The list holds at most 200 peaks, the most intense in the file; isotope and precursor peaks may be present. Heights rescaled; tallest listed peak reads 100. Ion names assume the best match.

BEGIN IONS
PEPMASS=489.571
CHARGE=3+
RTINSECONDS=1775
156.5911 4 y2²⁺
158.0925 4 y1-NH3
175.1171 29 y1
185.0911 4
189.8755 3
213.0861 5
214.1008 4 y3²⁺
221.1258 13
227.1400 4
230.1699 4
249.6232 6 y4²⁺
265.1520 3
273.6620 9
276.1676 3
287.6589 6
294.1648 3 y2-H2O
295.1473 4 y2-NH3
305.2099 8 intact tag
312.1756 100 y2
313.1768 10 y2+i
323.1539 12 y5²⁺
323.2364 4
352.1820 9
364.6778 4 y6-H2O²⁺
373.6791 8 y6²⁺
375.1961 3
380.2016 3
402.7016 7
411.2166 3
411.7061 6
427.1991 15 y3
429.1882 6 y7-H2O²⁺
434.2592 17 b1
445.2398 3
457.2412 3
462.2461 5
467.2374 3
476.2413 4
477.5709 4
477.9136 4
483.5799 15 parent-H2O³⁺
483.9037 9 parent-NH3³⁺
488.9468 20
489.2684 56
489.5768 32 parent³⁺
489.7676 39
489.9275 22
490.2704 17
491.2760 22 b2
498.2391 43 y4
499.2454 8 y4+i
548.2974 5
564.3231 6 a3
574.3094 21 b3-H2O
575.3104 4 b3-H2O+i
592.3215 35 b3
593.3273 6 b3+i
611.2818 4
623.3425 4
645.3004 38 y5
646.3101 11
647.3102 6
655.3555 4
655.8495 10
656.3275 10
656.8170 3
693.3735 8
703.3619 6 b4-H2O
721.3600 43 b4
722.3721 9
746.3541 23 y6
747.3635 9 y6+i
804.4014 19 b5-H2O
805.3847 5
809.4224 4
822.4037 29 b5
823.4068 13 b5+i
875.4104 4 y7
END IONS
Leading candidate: [TMTpro]-EGTETFADHR
ID confidence: very high, 99%
PTMs: a TMTpro tag on the N-terminus | Bond coverage: 9 of 9 | Measured neutral mass: 1465.691 Da | Residues the ladder does not order: none

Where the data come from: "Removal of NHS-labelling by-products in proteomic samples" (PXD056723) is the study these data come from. The study's record names Homo sapiens and Bos taurus. The study develops a post-labelling treatment to reverse over-labelling of serine, threonine and tyrosine residues by NHS-ester isobaric (TMT) reagents, aiming to improve identification and quantitation. A BSA/casein digest was treated with methanol, ammonium hydroxide, hydroxylamine or methylamine, and TMTpro-labelled Expi293 human cell peptides were quenched with Tris, hydroxylamine or methylamine, then pooled and phospho-enriched to test compatibility with phosphopeptides. Protease: trypsin. How were the spectra acquired? On Orbitrap Ascend, using HCD.